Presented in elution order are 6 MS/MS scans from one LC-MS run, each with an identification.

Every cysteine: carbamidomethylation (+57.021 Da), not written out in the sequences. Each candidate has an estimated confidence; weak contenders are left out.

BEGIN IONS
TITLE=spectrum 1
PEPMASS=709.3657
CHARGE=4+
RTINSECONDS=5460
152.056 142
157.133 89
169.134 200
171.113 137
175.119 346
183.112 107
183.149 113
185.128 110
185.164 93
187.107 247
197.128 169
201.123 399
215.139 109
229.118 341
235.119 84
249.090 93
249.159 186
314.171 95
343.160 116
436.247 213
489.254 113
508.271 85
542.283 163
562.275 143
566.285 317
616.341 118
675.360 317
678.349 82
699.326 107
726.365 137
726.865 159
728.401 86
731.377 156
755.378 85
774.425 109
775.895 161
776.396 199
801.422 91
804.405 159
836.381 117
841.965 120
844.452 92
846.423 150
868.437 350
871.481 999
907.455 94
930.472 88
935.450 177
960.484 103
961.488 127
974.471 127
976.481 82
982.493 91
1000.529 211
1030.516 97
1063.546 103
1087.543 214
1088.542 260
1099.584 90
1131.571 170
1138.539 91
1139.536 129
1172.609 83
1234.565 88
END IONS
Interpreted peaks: y1 at 175.119; y4 at 562.275; y5 at 675.360; y6 at 774.425; y7 at 871.481; y7^2+ at 436.247; y8 at 1000.529; y9 at 1099.584; b6 at 699.326; b7 at 836.381; b8 at 935.450; b9 at 1063.546; b13^2+ at 726.365; b14^2+ at 775.895; b15^2+ at 804.405; b16^2+ at 868.437; b18^2+ at 982.493; a8 at 907.455; b13^2+ iso1 at 726.865; b14^2+ iso1 at 776.396
First choice: RPNEAMHVKPYGAVGQVEPVLCNLR
Reliability: 0.99

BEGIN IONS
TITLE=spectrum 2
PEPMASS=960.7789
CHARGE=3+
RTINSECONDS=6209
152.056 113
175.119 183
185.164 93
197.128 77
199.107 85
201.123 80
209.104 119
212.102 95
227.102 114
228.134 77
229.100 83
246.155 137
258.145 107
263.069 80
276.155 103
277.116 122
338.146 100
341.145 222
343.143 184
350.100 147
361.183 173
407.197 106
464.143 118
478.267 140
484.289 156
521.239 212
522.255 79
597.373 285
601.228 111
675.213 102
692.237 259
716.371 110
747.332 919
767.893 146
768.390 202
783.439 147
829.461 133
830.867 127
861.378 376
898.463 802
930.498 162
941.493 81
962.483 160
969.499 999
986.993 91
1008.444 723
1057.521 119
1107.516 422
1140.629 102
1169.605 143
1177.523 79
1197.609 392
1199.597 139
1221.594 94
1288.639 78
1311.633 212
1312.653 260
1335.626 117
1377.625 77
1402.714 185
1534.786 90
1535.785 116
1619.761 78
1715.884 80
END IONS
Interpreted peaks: y2 at 276.155; y3 at 407.197; y4 at 521.239; y6 at 747.332; y7 at 861.378; y8 at 1008.444; y9 at 1107.516; y11 at 1335.626; b4 at 484.289; b5 at 597.373; b7 at 783.439; b8 at 898.463; b9 at 969.499; b11 at 1197.609; b12 at 1311.633; b15^2+ at 830.867; y2-H2O at 258.145; a11 at 1169.605; int PE-CO at 199.107; int NP at 212.102; int PE at 227.102; int PM at 229.100; int M[Oxidation]D at 263.069; int NPE at 341.145; int PMN at 343.143; int SM[Oxidation]D at 350.100; int NSM[Oxidation]D at 464.143; int PENME at 601.228; int PMNSM[Oxidation]D at 692.237
First choice: VREVLGEDAPMNSM[Oxidation]DLVFNPENMEK
Reliability: 0.98

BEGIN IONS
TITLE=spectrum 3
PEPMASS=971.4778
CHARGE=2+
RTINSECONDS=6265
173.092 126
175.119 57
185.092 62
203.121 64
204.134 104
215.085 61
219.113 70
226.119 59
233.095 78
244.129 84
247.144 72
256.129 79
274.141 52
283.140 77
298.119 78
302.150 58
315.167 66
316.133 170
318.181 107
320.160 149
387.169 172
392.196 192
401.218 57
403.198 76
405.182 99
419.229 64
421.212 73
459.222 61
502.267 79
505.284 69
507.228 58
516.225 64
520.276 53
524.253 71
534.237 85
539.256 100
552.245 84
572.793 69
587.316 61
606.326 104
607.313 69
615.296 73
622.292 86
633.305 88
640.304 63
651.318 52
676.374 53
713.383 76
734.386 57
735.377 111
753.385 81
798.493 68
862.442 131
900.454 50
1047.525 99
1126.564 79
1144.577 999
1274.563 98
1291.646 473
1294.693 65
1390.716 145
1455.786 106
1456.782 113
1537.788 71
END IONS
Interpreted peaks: y2 at 204.134; y4 at 392.196; y5 at 505.284; y6 at 606.326; y7 at 734.386; y9 at 862.442; y11 at 1047.525; y12 at 1144.577; y12^2+ at 572.793; y13 at 1291.646; y14 at 1390.716; y15 at 1537.788; b2 at 233.095; b4 at 405.182; b5 at 552.245; b6 at 651.318; y12-H2O at 1126.564; b2-H2O at 215.085; b3-H2O at 316.133; b4-H2O at 387.169; b5-H2O at 534.237; b6-H2O at 633.305; a5 at 524.253; int TA at 173.092; int AF at 219.113; int FV at 247.144; int TTA-H2O at 256.129; int TTA at 274.141; int PGQ at 283.140; int FPG at 302.150; int AFV at 318.181; int TAF at 320.160; int VFPG at 401.218; int TIGM at 403.198; int TAFV at 419.229; int PGQGAQ at 539.256
First choice: MTTAFVFPGQGAQTIGMGK
Reliability: 0.99

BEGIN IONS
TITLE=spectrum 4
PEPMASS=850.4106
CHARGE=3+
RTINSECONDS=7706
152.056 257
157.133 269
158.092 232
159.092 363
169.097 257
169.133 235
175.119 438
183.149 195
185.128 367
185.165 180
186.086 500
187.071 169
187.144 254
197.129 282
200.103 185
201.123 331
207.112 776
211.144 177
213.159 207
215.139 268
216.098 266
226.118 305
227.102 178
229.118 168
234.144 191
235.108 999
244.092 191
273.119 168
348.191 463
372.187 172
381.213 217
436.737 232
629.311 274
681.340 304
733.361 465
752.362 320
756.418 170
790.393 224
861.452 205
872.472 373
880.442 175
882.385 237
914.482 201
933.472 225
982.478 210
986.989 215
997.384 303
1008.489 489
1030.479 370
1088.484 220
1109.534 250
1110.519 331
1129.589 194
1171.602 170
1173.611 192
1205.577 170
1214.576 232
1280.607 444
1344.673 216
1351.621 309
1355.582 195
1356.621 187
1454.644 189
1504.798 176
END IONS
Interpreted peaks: y1 at 175.119; y8 at 882.385; y13 at 1355.582; y14 at 1454.644; y18^2+ at 933.472; b9 at 982.478; y1-NH3 at 158.092; y20-H2O^2+ at 1030.479; y21-NH3^2+ at 1088.484
First choice: EKVDPDANIIVGSTLDTSMEGAMR
Reliability: 0.90

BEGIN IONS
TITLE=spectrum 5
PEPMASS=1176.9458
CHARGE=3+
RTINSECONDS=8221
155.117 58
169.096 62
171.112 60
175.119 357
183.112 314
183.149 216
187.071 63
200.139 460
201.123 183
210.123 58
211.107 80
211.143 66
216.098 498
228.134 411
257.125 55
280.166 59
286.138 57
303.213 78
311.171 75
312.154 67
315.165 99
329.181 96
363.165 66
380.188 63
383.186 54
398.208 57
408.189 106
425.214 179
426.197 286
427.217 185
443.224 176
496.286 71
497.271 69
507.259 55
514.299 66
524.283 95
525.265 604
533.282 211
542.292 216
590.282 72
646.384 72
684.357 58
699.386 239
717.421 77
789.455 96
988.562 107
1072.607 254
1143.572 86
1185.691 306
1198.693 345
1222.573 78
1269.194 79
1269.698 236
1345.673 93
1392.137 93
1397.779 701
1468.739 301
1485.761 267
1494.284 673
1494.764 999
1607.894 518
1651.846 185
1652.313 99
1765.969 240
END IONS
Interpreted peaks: y1 at 175.119; y2 at 303.213; y5 at 646.384; y6 at 717.421; y10 at 1072.607; y11 at 1185.691; y13 at 1397.779; y13^2+ at 699.386; y15 at 1607.894; y17 at 1765.969; y24^2+ at 1345.673; y27^2+ at 1494.284; b2 at 228.134; b3 at 329.181; b4 at 443.224; b5 at 542.292; y27-NH3^2+ at 1485.761; b2-H2O at 210.123; b2-NH3 at 211.107; b3-H2O at 311.171; b3-NH3 at 312.154; b4-H2O at 425.214; b4-NH3 at 426.197; b5-H2O at 524.283; b5-NH3 at 525.265; a2 at 200.139; a5 at 514.299; int LG at 171.112; int VT-H2O at 183.112; int PL-CO at 183.149; int EG at 187.071; int VT at 201.123; int PL at 211.143; int TN at 216.098; int DLG at 286.138; int VTN at 315.165; int PSIE at 427.217; int PSIEY at 590.282
First choice: QVTNVPSIEYLFNEEGTPLPDLGGIQATLEKR
Reliability: 0.90

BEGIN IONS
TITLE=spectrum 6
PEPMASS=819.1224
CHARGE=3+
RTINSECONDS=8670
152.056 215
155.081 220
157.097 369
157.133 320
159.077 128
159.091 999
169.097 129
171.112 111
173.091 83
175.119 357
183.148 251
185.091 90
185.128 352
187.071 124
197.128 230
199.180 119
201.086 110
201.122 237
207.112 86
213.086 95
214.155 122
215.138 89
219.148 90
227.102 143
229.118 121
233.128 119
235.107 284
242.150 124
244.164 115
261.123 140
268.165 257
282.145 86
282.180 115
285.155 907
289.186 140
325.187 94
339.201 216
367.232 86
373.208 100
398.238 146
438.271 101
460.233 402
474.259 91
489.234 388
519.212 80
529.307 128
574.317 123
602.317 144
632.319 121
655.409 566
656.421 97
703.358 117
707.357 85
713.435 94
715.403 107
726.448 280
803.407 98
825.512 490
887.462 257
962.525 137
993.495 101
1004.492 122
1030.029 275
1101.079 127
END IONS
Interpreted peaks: y3 at 289.186; y7 at 655.409; y8 at 726.448; y9 at 825.512; b2 at 157.097; b3 at 285.155; b4 at 398.238; y2-NH3 at 201.122; int VAA at 242.150; int VAP at 268.165; int VAPG at 325.187; int QLP at 339.201; int PGLV at 367.232; int VQLP at 438.271; int PYID at 489.234; int IEM[Oxidation]E at 519.212; int PYIDI at 602.317; int PYIDII at 715.403
First choice: GVQLPYIDIIEM[Oxidation]EIVAPGLVAAK
Reliability: 0.90

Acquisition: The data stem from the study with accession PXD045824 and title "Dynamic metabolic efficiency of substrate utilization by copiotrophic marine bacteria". The study covers Alteromonas macleodii and Ruegeria pomeroyi DSS-3. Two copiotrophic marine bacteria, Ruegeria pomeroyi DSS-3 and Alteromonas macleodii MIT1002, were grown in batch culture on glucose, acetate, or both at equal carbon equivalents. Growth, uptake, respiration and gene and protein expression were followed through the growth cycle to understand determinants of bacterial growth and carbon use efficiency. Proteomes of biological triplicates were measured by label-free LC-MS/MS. Protease for the digest: trypsin. The data come from Orbitrap Fusion.